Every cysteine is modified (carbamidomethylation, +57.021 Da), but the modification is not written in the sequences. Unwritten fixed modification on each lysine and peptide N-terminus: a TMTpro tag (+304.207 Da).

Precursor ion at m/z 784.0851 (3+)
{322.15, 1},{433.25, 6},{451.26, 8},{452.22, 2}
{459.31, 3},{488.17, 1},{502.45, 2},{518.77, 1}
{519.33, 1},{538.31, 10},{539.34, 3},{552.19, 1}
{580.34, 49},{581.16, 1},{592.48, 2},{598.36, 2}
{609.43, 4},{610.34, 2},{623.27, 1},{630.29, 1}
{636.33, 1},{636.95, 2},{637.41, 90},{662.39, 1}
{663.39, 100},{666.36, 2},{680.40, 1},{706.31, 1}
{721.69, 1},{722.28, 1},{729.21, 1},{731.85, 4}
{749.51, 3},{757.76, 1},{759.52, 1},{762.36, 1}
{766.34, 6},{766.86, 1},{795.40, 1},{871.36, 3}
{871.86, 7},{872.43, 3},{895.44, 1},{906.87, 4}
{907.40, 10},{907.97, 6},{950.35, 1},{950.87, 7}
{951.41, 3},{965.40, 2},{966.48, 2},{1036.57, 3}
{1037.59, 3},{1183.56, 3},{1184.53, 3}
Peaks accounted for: 433.25 = y1-H2O+; 451.26 = y1+; 452.22 = y1+ M+1; 538.31 = y2+; 539.34 = y2+ M+1; 592.48 = b8++; 609.43 = y3+; 610.34 = y3+ M+1; 663.39 = y4-NH3+; 871.36 = b14++; 907.40 = b15++; 1036.57 = b7+; 1037.59 = b7+ M+1; 1183.56 = b8+; 1184.53 = b8+ M+1
Likeliest peptide: ELEAFAAFGSDLDAASK, probability 99%
Theoretical neutral mass: 2349.2349 Da
Explained intensity: 42%
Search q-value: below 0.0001
Protein match: ATP synthase subunit alpha (atpA, A0ABY3WLA3)
Residues: 403-419
Species: Streptomyces formicae
Precursor neutral mass: 2349.233 Da
Stretches of unproven order: E1-A7, G9-A14

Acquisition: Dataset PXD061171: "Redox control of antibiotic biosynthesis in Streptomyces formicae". The specimen is from Streptomyces formicae. Sample conditions: material: whole-cell biomass; medium: SFM agar; time: 5 days growth. Protease for the digest: trypsin. Acquired on Orbitrap Eclipse with CID. Fragment masses are of low resolution, good to about 0.5 m/z.